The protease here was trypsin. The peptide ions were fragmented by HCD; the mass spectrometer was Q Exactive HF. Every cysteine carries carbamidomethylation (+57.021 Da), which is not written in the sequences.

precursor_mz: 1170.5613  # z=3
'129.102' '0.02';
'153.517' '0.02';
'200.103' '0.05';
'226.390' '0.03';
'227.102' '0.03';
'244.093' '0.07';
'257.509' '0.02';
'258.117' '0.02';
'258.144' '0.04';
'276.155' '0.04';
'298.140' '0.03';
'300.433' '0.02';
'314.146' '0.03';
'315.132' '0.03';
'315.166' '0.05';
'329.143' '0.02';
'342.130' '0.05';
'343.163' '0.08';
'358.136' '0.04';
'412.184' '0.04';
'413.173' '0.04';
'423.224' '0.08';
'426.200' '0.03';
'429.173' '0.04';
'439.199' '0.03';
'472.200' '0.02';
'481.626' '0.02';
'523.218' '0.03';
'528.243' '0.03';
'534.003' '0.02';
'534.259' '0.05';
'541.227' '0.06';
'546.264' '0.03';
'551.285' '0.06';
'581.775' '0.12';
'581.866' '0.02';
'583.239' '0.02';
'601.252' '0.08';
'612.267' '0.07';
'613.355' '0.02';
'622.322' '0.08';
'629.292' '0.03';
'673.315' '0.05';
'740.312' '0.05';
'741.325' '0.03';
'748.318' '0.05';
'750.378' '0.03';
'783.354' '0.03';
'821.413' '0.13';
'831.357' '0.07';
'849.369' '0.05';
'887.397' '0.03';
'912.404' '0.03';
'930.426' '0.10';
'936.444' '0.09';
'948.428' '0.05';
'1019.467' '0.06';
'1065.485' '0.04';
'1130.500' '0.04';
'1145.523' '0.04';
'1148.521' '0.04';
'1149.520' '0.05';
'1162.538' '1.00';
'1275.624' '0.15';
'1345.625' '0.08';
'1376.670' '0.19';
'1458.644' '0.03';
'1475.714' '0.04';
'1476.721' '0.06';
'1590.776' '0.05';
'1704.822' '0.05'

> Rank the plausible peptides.
DAGVEEFTVAELTMLAQNDVTLPEDAQAQFEK, secure, 99%

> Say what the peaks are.
- y(1)-H2O, 129.10
- internal AQ, 200.10
- internal PE, 227.10
- b(3), 244.09
- y(2)-H2O, 258.14
- y(2), 276.16
- internal AQN, 314.15
- internal DAQ, 315.13
- a(4), 315.17
- internal NDV, 329.14
- internal PED, 342.13
- b(4), 343.16
- internal QND, 358.14
- y(3), 423.22
- internal AQND, 429.17
- b(5), 472.20
- y(4)-NH3, 534.26
- internal PEDAQ, 541.23
- y(4), 551.29
- y(10)++, 581.78
- b(6)-H2O, 583.24
- b(6), 601.25
- internal PEDAQA, 612.27
- y(5), 622.32
- b(7), 748.32
- y(6), 750.38
- y(7), 821.41
- b(8)-H2O, 831.36
- b(8), 849.37
- b(9)-H2O, 930.43
- y(8), 936.44
- b(9), 948.43
- b(10), 1019.47
- y(9), 1065.49
- b(11)-H2O, 1130.50
- y(10)-NH3, 1145.52
- b(11), 1148.52
- y(10), 1162.54
- y(11), 1275.62
- y(12), 1376.67
- y(13), 1475.71
- y(13) isotope, 1476.72
- y(14), 1590.78
- y(15), 1704.82

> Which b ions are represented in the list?
b3, b4, b5, b6, b7, b8, b9, b10 and b11.

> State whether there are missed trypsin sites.
Zero missed sites.

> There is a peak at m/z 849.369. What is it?
At m/z 849.369 the ion is b(8), which denotes the first 8 residues (DAGVEEFT), charge 1+.